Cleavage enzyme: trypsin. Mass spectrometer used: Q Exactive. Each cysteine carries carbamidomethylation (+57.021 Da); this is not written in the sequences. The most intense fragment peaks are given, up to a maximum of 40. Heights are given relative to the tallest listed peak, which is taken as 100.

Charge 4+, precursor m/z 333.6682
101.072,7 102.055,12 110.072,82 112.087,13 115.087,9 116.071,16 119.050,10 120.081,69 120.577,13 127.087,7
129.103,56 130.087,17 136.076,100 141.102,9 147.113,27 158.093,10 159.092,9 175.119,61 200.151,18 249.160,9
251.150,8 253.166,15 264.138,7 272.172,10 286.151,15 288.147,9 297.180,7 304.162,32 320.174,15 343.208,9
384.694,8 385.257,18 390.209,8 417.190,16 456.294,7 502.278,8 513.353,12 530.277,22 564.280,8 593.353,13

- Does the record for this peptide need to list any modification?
  No.

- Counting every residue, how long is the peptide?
  It has 10 residues.

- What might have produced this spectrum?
  * RMELHTPYER [0.99]

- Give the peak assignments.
  102.055 imm. E; 110.072 imm. H; 112.087 imm. R-NH3; 136.076 imm. Y; 158.093 y1-NH3; 175.119 y1; 251.150 internal LH; 286.151 y2-H2O; 288.147 b2; 304.162 y2; 384.694 b6++; 417.190 b3; 502.278 a4; 530.277 b4; 564.280 y4

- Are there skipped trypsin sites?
  Missed sites: 1, after R1.

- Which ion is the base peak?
  mz=136.076; ion=imm. Y; description=the immonium ion of tyrosine

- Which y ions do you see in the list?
  y1, y2 and y4.